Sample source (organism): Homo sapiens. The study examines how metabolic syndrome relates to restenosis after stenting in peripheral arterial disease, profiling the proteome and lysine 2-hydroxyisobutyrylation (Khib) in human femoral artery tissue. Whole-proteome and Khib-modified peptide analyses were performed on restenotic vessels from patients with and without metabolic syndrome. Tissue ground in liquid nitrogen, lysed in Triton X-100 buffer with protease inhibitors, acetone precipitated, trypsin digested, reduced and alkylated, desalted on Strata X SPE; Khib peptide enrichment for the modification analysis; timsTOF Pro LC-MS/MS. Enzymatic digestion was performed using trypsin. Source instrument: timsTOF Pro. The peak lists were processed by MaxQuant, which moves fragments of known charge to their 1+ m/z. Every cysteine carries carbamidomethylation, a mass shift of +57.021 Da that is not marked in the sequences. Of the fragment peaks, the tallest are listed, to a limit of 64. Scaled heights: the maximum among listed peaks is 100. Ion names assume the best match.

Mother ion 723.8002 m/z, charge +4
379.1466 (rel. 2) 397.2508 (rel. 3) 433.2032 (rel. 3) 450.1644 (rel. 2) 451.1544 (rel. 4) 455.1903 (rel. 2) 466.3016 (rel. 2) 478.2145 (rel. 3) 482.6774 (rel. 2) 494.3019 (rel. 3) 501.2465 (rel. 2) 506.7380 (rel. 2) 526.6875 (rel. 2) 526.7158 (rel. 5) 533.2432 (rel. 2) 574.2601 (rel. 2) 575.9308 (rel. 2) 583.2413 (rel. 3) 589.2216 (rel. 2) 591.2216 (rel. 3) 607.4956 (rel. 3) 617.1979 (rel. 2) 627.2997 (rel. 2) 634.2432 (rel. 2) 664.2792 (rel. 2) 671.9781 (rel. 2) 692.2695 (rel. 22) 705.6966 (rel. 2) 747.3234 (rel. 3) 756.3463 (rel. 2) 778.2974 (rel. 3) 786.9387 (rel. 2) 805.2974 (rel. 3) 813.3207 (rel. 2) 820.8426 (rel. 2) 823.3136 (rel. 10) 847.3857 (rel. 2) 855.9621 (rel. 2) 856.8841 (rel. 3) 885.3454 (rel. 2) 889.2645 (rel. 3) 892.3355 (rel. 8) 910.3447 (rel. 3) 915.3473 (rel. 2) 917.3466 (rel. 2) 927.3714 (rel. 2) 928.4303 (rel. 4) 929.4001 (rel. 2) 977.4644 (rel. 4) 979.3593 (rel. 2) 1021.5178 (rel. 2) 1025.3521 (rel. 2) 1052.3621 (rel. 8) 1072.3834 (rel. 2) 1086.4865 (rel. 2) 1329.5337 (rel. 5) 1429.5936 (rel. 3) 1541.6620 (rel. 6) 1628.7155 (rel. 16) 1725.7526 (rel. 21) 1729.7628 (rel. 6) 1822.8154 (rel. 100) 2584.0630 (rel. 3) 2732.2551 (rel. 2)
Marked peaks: y7 (915.3473) | y8^2 (526.7158) | y10 (1329.5337) | y12 (1541.6620) | y13 (1628.7155) | y14 (1725.7526) | y14^3 (575.9308) | y15 (1822.8154) | b6 (692.2695) | b7 (823.3136) | b8 (910.3447) | b7-H2O (805.2974) | b8-H2O (892.3355) | b9-H2O (1052.3621) | a6 (664.2792) | internal FCA (379.1466) | internal PPSLV (494.3019) | internal PDFCA (591.2216)
Best hit: TPDFCAMSCPPSLVYNHCEHGCPR
Estimated confidence: 0.90
Theoretical neutral mass: 2891.1706 Da
Explained intensity: 67%
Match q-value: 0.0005
Source protein: von Willebrand factor (VWF, P04275)
Residues: 2195-2218
Measured neutral mass: 2891.172 Da
Residues whose order the peaks leave open: T1-A6, L13-V14, Y15-N16, C18-R24